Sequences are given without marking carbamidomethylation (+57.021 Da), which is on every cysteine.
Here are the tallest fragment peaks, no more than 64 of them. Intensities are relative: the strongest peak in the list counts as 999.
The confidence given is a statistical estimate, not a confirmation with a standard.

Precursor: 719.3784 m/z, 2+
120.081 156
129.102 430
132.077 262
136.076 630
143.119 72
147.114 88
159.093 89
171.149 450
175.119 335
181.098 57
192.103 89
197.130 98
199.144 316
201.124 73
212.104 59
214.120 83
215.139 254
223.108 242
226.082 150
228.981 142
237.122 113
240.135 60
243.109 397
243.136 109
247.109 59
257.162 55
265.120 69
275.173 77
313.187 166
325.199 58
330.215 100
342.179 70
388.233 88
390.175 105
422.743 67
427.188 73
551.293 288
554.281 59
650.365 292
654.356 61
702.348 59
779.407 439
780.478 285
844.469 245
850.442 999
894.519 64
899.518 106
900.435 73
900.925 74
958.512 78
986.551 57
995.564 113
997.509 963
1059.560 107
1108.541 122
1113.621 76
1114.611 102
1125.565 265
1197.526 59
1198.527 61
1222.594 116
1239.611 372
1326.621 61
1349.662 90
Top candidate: VVNQFAEVYNVR
Reliability: very strong, 99%
Alternatives: none in contention
Formula: C65H100N18O19
Calculated mass: 1436.7412 Da
Intensity explained: 59%
Backbone bonds with an ion: 9 of 11
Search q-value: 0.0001
Peak annotations: 120.081 (imm. F); 136.076 (imm. Y); 171.149 (a2); 175.119 (y1); 199.144 (b2); 214.120 (int. VN); 243.109 (int. NQ); 257.162 (y2-NH3); 313.187 (b3); 342.179 (int. VNQ); 388.233 (y3); 390.175 (int. NQF); 551.293 (y4); 554.281 (y9-H2O++); 650.365 (y5); 779.407 (y6); 850.442 (y7); 997.509 (y8); 1108.541 (y9-NH3); 1125.565 (y9); 1222.594 (y10-NH3); 1239.611 (y10)

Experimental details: Sample details: organism: Metallosphaera javensis; material: whole cells; treatment: none (host monoculture). The sample was digested using trypsin. The mass spectrometer used was Orbitrap Exploris 480, with HCD as the fragmentation method.